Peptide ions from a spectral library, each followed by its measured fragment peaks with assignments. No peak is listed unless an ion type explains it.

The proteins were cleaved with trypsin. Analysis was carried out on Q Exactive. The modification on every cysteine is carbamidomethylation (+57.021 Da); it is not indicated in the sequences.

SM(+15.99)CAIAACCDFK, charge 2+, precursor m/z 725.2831
```
171.076,"143" b2-CH4SO
232.075,"163" int. CA
235.076,"520" b2
294.181,"185" y2
395.103,"171" b3
729.266,"317" y5
800.301,"265" y6
871.344,"999" y7
984.430,"665" y8
1215.481,"228" y10
```
Confidence in the match: 99%

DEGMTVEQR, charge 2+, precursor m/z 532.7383
```
74.061,"420" imm(T)
84.045,"366" imm(E-H2O)
88.040,"281" a1
101.071,"220" imm(Q)
102.055,"322" imm(E)
175.119,"328" y1
217.082,"911" a2
245.077,"999" b2
302.099,"953" b3
303.176,"258" y2
632.338,"822" y5
```
Confidence in the match: 98%

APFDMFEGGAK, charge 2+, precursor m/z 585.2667
```
84.082,"119" imm(K-NH3)
120.081,"999" imm(F)
129.102,"266" y1-H2O
130.086,"78" y1-NH3
141.102,"653" a2
147.113,"225" y1
169.097,"480" b2
217.134,"401" int. PF-CO
245.131,"115" int. PF
332.193,"99" y4
360.155,"259" int. PFD
461.232,"100" y5
549.750,"154" y10++
608.300,"114" y6
854.369,"319" y8
1001.441,"471" y9
```
Confidence in the match: 99%